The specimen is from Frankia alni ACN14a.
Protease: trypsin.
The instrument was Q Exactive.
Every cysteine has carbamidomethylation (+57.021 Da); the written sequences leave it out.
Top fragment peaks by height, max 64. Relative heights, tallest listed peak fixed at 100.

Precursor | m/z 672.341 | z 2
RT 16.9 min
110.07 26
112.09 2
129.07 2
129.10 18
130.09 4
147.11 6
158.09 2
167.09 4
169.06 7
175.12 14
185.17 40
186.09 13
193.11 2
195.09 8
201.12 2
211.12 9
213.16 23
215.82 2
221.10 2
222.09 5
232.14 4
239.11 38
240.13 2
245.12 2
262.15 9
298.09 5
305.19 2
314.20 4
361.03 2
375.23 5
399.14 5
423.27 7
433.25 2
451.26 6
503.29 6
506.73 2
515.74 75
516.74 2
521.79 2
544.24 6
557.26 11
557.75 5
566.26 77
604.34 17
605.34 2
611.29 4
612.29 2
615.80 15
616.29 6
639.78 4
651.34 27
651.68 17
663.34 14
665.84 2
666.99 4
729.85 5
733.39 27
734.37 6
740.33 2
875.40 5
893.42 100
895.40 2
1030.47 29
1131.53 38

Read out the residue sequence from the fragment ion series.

The precursor at m/z 672.341 with charge 2+ has a neutral mass of 1342.667 Da.

y ladder as read from the C-terminus, with water plus a proton (19.018) as the base:
y1 175.12: +156.10 = R
y2 262.15: +87.03 = S
y3 375.23: +113.08 = L/I
y5 604.34: +229.11 = a mass that would fit Q + T
y6 733.39: +129.05 = E
y7 893.42: +160.03 = C(+57.02)
y8 1030.47: +137.05 = H
y9 1131.53: +101.06 = T
Last y ion to whole peptide (MH+): 212.14 = a mass that would fit L/I + V

From a start of one proton (1.007), the b ions read from the N-terminal end:
b2 213.16: +212.15 = a mass that would fit L/I + V
b3 314.20: +101.04 = T
b5 611.29: +297.09 = a mass that would fit C(+57.02) + H

Partial sequence: [gap 212.15]THCE[gap 229.11]LSR. L = Leu or Ile.

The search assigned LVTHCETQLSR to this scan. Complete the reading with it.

- LV: calculated 212.152, observed 212.15
- TQ: calculated 229.106, observed 229.11
Peptide mass: 1342.666 Da (calculated).

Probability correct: 99%
Fragment annotation: 175.12 y1 +R, 262.15 y2 +S, 375.23 y3 +L, 604.34 y5 +TQ, 733.39 y6 +E, 893.42 y7 +C, 1030.47 y8 +H, 515.74 y8++, 1131.53 y9 +T, 566.26 y9++, 615.80 y10++ +V, 213.16 b2 +LV, 314.20 b3 +T, 611.29 b5 +HC, 158.09 y1-NH3, 245.12 y2-NH3, 506.73 y8-H2O++, 557.26 y9-H2O++, 557.75 y9-NH3++, 185.17 a2, 663.34 precursor-H2O++, 201.12 VT internal, 211.12 TH-CO internal, 221.10 TH-H2O internal, 239.11 TH internal, 110.07 immonium H, 112.09 immonium R-NH3